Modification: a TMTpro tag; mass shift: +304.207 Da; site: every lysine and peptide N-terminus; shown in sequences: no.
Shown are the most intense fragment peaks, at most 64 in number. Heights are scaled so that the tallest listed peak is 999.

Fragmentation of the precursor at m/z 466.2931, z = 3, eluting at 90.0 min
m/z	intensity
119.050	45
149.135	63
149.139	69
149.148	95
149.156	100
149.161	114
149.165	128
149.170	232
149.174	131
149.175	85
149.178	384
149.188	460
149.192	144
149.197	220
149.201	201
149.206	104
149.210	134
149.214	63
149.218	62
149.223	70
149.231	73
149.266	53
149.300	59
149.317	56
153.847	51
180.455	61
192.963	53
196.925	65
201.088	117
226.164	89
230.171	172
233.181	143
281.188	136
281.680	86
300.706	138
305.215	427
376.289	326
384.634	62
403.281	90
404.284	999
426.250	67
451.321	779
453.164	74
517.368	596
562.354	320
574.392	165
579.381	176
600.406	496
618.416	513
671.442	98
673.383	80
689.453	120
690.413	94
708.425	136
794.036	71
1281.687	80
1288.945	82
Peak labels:
451.321  y1
226.164  y1^2
579.381  y2
708.425  y3
404.284  b1
517.368  b2
618.416  b3
689.453  b4
562.354  y2-17
281.680  y2-17^2
690.413  y3-18
600.406  b3-18
671.442  b4-18
376.289  a1
201.088  internal-AE
305.215  intact tag
Top hit: VLTAEQK, probability 0.98
Elemental formula: C50[13C]14H111N11[15N]4O18
Monoisotopic mass: 1395.8583 Da
Mass error: -0.6 ppm
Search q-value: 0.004
Protein: Uridine-cytidine kinase 1 (Uck1, P52623)
Residues: 70-76
Residues the ladder does not order: none

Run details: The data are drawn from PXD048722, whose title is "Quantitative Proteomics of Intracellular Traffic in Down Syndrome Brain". Organism: Mus musculus. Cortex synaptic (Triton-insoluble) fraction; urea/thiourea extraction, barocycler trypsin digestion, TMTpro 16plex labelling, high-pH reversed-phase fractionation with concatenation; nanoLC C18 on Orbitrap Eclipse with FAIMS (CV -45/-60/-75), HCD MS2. Sample conditions: strain: Ts65Dn x B6C3F1 offspring; material: cerebral cortex synaptic fraction; extract: Triton-insoluble synaptic fraction. Enzymatic digestion was performed using trypsin.